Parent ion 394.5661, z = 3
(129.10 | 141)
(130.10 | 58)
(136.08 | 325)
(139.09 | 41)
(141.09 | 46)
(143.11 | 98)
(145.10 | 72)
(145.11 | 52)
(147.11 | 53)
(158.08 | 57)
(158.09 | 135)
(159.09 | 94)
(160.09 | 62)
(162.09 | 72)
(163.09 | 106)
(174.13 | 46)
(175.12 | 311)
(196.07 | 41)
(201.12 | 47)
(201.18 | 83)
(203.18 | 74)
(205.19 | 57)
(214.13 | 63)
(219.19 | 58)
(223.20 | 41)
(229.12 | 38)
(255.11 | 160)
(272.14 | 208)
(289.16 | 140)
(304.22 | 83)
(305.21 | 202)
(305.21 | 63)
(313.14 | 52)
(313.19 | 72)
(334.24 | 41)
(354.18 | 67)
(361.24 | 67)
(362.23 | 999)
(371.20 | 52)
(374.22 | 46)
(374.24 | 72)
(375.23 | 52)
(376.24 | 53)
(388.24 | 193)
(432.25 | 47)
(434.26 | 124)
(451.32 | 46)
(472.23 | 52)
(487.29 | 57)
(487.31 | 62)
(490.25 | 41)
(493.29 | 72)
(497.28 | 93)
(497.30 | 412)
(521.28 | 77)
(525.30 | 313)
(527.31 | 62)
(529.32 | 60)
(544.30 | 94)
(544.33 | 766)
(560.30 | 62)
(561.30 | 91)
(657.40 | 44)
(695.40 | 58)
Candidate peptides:
- [iTRAQ8plex]-GYIGVVNR (99%)
PTMs: an iTRAQ 8-plex tag on the N-terminus
Formula: C46[13C]7H88N15[15N]O14
Error: -9.0 ppm
Intensity explained: 55%
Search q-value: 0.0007
Residues the ladder does not order: none
Peak identities: Imm-Y at 136.08 | y(1)-NH3 at 158.09 | y(1) at 175.12 | y(2)-NH3 at 272.14 | y(2) at 289.16 | cleaved tag at 305.21 | a(1) at 334.24 | b(1) at 362.23 | y(3)-NH3 at 371.20 | y(3) at 388.24 | y(4) at 487.29 | a(2) at 497.30 | b(2) at 525.30 | y(5) at 544.33 | y(6) at 657.40 | b(4) at 695.40

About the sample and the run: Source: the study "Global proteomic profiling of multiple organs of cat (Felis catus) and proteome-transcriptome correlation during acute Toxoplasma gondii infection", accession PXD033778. The sample under study is from Felis catus. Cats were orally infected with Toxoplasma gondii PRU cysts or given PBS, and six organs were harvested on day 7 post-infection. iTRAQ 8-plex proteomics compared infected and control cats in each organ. Recorded for this sample: time: 7 days post-infection. Proteins were proteolysed with trypsin. For these measurements the instrument was TripleTOF 5600.